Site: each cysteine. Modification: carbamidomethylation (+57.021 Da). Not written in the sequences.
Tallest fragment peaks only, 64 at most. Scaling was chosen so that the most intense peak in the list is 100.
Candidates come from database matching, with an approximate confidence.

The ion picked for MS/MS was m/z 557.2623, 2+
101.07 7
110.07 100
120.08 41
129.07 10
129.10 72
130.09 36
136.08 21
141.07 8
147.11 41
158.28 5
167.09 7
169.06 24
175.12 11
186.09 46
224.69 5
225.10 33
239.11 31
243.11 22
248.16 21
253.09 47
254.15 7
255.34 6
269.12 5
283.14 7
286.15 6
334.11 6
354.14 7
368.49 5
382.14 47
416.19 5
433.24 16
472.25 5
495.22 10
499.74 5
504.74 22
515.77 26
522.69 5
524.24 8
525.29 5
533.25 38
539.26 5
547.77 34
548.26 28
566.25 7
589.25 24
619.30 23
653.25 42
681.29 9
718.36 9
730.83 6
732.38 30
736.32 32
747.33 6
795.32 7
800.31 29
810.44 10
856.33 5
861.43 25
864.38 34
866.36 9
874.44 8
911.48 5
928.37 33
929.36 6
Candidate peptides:
1. [+27.9949]-SHELADNATK - moderate, 70%
2. S[+27.9949]HELADNATK - very weak, 20%
From protein: Acetyl-CoA C-acyltransferase (DDB_G0269588, Q55DN6) | Protein's organism: Dictyostelium discoideum
Peak labels for the first candidate: 110.07: immonium H; 129.10: y1-H2O; 130.09: y1-NH3; 147.11: y1; 225.10: a2; 248.16: y2; 253.09: b2; 354.14: a3; 382.14: b3; 433.24: y4; 495.22: b4; 499.74: y9^2; 548.26: y5; 566.25: b5; 619.30: y6; 681.29: b6; 732.38: y7; 795.32: b7; 861.43: y8; 866.36: b8

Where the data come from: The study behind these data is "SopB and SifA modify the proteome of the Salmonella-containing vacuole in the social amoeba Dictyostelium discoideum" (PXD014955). Species listed for the study: Dictyostelium discoideum and Salmonella enterica subsp. enterica serovar Typhimurium str. 14028S. Recorded for this sample: fraction: gel slice 6. Protease: trypsin. Recorded with HCD fragmentation (instrument: Q Exactive).